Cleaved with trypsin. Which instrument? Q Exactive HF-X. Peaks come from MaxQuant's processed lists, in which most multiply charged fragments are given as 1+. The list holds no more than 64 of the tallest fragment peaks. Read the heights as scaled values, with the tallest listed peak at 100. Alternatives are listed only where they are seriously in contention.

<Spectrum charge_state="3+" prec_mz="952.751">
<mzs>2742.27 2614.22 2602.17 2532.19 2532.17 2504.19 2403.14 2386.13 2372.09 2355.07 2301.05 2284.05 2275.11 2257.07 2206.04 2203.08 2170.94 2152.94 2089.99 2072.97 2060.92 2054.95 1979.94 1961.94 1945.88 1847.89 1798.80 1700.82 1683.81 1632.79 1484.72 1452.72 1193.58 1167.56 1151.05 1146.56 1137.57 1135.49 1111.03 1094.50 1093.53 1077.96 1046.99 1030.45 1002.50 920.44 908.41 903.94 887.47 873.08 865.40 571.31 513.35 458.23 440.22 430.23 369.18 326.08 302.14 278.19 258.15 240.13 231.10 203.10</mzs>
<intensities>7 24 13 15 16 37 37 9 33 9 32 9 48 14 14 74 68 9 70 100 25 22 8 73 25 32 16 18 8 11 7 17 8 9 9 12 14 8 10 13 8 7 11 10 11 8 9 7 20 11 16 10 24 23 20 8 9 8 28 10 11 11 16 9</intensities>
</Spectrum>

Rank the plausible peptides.
GVTEAIQNFS(ph)FRS(ph)QEDMNEPLKR, near certain, 99%

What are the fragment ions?
b3-H2O (240.13) | b3 (258.15) | int TEA (302.14) | b4-H2O (369.18) | a5 (430.23) | b5-H2O (440.22) | b5 (458.23) | y4 (513.35) | b6 (571.31) | y13^2 (865.40) | y7 (887.47) | y8 (1002.50) | y16-H3PO4^2 (1030.45) | y17-H3PO4^2 (1094.50) | y18-H3PO4^2 (1151.05) | y12-H3PO4 (1484.72) | y14-H3PO4 (1798.80) | y15-H3PO4 (1945.88) | y18-H3PO4 (2301.05) | y19-H3PO4 (2372.09) | y21-H3PO4 (2602.17)

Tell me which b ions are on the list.
b3, b5 and b6.

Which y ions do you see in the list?
y4, y7, y8 and y13.